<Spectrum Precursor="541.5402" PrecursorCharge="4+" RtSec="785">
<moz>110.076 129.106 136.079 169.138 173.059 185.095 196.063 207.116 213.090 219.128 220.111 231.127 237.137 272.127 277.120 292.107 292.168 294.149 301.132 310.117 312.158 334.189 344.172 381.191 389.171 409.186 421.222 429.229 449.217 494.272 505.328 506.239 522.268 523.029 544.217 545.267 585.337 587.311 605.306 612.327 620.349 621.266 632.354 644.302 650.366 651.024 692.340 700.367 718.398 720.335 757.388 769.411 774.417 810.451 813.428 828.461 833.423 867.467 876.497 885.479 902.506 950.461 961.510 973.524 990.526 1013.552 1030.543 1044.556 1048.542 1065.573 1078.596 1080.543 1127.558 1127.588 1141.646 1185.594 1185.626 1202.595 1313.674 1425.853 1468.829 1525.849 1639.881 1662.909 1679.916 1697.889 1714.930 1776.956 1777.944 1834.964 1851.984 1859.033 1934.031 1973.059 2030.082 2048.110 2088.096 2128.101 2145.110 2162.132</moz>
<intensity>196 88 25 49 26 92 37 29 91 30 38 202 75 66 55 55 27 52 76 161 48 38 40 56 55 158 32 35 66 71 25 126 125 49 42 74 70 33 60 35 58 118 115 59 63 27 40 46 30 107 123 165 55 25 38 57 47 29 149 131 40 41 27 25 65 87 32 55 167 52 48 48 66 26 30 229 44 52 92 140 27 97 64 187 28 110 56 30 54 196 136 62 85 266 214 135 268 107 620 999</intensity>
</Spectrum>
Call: DPVHGDVIKHYKIRSLDNG (0.99)
PTMs: none
Explained intensity: 41%
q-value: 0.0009
Protein match: Tyrosine-protein kinase Lyn (LYN, P07948)
Measured neutral mass: 2162.132 Da
Residues the ladder does not order: I13-L16, D17-N18
Fragment assignments: y2-NH3 (173.059), a2 (185.095), b2 (213.090), internal GDV (272.127), b3-H2O (294.149), internal HGD (310.117), b3 (312.158), internal PVH (334.189), internal VHGD (409.186), b11+++ (421.222), internal KHY (429.229), b4 (449.217), b5 (506.239), internal PVHGDV (605.306), b16+++ (620.349), b6 (621.266), y6-NH3 (644.302), y17+++ (651.024), a7 (692.340), b7 (720.335), y7-NH3 (757.388), y7 (774.417), b8 (833.423), y8-NH3 (885.479), y8 (902.506), b9 (961.510), b18++ (1044.556), y9-NH3 (1048.542), y9 (1065.573), y10-NH3 (1185.594), y13-NH3 (1525.849), y14-H2O (1639.881), y15-NH3 (1697.889), y15 (1714.930), y16-NH3 (1834.964), y16 (1851.984), b16 (1859.033), y17-NH3 (1934.031), y18-H2O (2030.082), y18 (2048.110), b18 (2088.096)

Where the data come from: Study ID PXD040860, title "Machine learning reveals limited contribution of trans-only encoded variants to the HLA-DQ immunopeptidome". The sample analysed here came from Homo sapiens. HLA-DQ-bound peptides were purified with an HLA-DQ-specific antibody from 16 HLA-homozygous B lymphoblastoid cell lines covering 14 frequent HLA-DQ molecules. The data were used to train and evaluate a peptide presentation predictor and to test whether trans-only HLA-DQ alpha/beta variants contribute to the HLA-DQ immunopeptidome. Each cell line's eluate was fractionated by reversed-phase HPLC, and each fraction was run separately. Experimental condition: run type: fraction series; strain: IHW09100; material: HLA-homozygous B lymphoblastoid cells; medium: RPMI with 15% fetal bovine serum and sodium pyruvate; extract: HLA-DQ-bound peptides (SPVL3 antibody affinity eluate); fraction: RP-HPLC fraction 19. The peptides were analyzed without enzymatic digestion. Instrument | TripleTOF 5600.